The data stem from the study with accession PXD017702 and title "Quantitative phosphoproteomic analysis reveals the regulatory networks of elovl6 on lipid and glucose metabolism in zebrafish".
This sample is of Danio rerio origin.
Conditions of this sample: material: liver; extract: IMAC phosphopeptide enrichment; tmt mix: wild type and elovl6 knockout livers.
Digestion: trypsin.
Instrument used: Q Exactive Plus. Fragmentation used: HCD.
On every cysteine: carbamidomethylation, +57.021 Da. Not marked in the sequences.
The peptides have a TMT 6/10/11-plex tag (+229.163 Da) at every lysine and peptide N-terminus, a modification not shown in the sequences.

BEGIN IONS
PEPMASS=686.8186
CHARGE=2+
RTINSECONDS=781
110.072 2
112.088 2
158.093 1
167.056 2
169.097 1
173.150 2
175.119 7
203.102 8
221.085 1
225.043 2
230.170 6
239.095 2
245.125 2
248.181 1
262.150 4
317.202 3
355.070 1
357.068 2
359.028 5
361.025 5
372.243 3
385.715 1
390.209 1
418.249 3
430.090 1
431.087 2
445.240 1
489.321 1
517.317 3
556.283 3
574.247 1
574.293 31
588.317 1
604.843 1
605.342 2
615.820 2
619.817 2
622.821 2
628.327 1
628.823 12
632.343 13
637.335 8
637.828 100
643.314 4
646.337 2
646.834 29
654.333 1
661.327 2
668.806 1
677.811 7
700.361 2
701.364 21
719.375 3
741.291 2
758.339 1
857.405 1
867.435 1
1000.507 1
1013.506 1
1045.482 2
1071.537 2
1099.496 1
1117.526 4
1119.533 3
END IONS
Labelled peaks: 175.12 y1 +R | 262.15 y2 +S | 390.21 y3 +Q | 574.29 y5 +PS | 741.29 y6 +S(ph) | 317.20 b1 +S | 418.25 b2 +T | 517.32 b3 +V | 632.34 b4 +D | 158.09 y1-17 | 245.13 y2-17 | 556.28 y5-18 | 643.31 y6-98 | 758.34 y7-98 | 857.41 y8-98 | 701.36 b5-98 | 1013.51 b8-98 | 489.32 a3 | 637.83 prec-98(2+) | 677.81 prec-18(2+) | 112.09 imm(R-17) | 230.17 intact tag
Best candidate: STVDS(ph)PSQSR
Confidence in the match: high
Close rivals: STVDSPS(ph)QSR [very low]
Elemental formula: C49[13C]4H91N15[15N]O24P | Intensity explained: 63% | Source protein: Activating transcription factor 7-interacting protein 1 (atf7ip, A0JME2) | Position in protein: 658-667 | Observed mass: 1371.623 Da